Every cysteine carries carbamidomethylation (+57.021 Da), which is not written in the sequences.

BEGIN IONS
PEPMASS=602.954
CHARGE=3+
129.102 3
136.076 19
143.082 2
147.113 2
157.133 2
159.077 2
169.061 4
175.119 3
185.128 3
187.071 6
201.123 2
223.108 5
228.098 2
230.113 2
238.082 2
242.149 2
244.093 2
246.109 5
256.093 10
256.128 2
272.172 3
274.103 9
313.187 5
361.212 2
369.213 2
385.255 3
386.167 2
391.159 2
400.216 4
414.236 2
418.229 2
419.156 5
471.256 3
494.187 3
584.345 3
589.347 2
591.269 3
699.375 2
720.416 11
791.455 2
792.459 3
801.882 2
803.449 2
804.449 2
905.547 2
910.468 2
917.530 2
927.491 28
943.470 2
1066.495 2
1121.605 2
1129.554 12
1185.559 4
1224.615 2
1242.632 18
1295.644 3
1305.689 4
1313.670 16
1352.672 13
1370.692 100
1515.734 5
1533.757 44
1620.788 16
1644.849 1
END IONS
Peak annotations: [(175.119, "y1 +R"), (272.172, "y2 +P"), (927.491, "y7"), (1129.554, "y9 +SD"), (1242.632, "y10 +L"), (1313.670, "y11 +A"), (1370.692, "y12 +G"), (1533.757, "y13 +Y"), (1620.788, "y14 +S"), (187.071, "b2 +[+27.9949]-SA"), (274.103, "b3 +S"), (494.187, "b5 +YG"), (910.468, "y7-NH3"), (1224.615, "y10-H2O"), (1352.672, "y12-H2O"), (1515.734, "y13-H2O"), (169.061, "b2-H2O"), (256.093, "b3-H2O"), (419.156, "b4-H2O"), (159.077, "a2"), (246.109, "a3"), (157.133, "internal AL-CO"), (185.128, "internal AL"), (201.123, "internal LS"), (242.149, "internal GAL"), (136.076, "imm. Y")]
Assignment: [+27.9949]-SASYGALSDHQFSRPR [0.65] / S[+27.9949]ASYGALSDHQFSRPR [0.20]
Precursor neutral mass: 1805.840 Da

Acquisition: The sample material stems from Arabidopsis thaliana. The sample: strain: Col-0; material: root; treatment: biotin 150 µM, 1 h; extract: streptavidin pull-down of biotinylated proteins. Digestion was done with trypsin. The experiment used Q Exactive HF as its mass spectrometer. Multiply charged fragments may be listed at their singly charged m/z, since the data were charge-deconvoluted.